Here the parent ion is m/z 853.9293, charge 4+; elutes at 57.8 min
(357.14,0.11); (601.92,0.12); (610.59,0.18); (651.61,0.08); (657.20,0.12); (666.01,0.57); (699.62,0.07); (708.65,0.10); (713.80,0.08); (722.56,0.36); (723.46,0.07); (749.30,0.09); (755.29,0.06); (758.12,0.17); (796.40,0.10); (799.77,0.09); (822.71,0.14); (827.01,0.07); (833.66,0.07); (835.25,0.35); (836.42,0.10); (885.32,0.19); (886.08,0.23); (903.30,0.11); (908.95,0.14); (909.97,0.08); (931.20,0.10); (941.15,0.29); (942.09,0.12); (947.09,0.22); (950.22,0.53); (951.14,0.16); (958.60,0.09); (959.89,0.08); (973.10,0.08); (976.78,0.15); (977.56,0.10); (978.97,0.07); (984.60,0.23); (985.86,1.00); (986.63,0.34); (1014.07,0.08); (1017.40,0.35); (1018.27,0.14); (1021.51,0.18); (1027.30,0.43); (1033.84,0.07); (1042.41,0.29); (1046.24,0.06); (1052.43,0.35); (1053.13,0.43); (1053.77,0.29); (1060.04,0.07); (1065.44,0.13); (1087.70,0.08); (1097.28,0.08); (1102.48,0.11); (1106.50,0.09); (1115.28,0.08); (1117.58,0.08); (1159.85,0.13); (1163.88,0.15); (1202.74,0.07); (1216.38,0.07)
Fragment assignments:
835.25	y14++
950.22	y16++ +ET
985.86	y17++ +A
1042.41	y18++ +L
1106.50	y19++ +Q
1163.88	y20++ +D
1027.30	y26+++
958.60	b7
1087.70	b8 +E
1202.74	b9 +D
601.92	b9++
666.01	b10++ +Q
722.56	b11++ +L
758.12	b12++ +A
822.71	b13++ +E
1014.07	b25+++
357.14	y3-NH3
1097.28	y19-H2O++
885.32	y7 or y15++
908.95	b15++ or y23+++
Peptide call: (+57.02)-YNQLLRIEDQLAETAQYHGINSFYNLNK [0.35]; else YNQLLRIE(+57.02)DQLAETAQYHGINSFYNLNK [0.15]
The doubt is over which residue is modified.
Observed mass: 3411.688 Da

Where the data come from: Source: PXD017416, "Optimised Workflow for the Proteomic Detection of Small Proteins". Sample organism: Bacillus subtilis subsp. subtilis str. 168. Sample details: strain: 168 trp+; material: cells (intracellular proteins); extract: Lys-C digest; method: LTQ Orbitrap Elite, CID. Tandem mass spectra were obtained by CID. Fragment m/z values are accurate only to about 0.5.